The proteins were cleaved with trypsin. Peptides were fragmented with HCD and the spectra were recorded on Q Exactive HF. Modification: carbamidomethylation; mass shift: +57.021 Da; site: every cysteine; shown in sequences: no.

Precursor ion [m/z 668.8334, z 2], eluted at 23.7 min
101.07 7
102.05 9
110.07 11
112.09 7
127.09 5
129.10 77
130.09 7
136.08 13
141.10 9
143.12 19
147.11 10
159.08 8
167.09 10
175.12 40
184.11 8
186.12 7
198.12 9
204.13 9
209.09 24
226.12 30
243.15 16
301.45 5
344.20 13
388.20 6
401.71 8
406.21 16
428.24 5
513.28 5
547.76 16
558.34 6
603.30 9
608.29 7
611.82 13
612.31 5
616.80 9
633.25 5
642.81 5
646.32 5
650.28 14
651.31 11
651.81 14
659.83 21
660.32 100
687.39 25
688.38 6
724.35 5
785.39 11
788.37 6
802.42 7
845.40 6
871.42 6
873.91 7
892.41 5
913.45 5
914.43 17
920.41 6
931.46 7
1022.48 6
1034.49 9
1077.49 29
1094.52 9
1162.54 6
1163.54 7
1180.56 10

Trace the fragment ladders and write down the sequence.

The precursor has m/z 668.8334 and charge 2+, which gives a neutral mass of 1335.652 Da.

The y ions, taken from the C-terminus, build up from water plus a proton (19.018):
y1 175.12: +156.10 = R
y 558.34: +383.22 = a gap of unknown composition
y 687.39: +129.05 = E
y 802.42: +115.03 = D
y 931.46: +129.04 = E
y 1094.52: +163.06 = Y
What is left from the last y ion to MH+: 242.14 = a gap that could be E + L/I, or K + N

b ions, from the N-terminus, starting at a proton (1.007):
b2 243.15: +242.14 = a gap that could be E + L/I, or K + N
b3 406.21: +163.06 = Y
b5 650.28: +244.07 = a gap that could be D + E, or M(+15.99) + P
b7 892.41: +242.13 = a gap that could be E + L/I, or K + N
b9 1162.54: +270.13 = a gap that could be N + R
Step from the last b ion to MH+ less water: 156.11 = R

Across the two ladders, b 892.41 to the complement of y 558.34: 113.08 = L/I

Sequence with mass gaps: {242.14}YEDEL{270.13}R. Mass does not tell L from I, so L stands for either.

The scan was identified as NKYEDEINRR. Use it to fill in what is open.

- NK: calculated 242.138, observed 242.14
- NR: calculated 270.144, observed 270.13
The whole peptide comes to 1335.653 Da, against 1335.652 measured.

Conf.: 0.99
Assigned peaks:
  102.05 E immonium
  112.09 R-NH3 immonium
  136.08 Y immonium
  175.12 y1+
  226.12 b2-NH3+
  243.15 b2+
  344.20 y5++
  388.20 b3-H2O+
  401.71 y6++
  406.21 b3+
  428.24 y3-NH3+
  513.28 int EINR
  547.76 y8++
  558.34 y4+
  603.30 y9-NH3++
  611.82 y9++
  633.25 b5-NH3+
  650.28 b5+
  659.83 prec-H2O++
  660.32 prec-NH3++
  687.39 y5+
  785.39 y6-NH3+
  802.42 y6+
  892.41 b7+
  913.45 y7-H2O+
  914.43 y7-NH3+
  931.46 y7+
  1077.49 y8-NH3+
  1094.52 y8+
  1162.54 b9+
  1163.54 b9+ isotope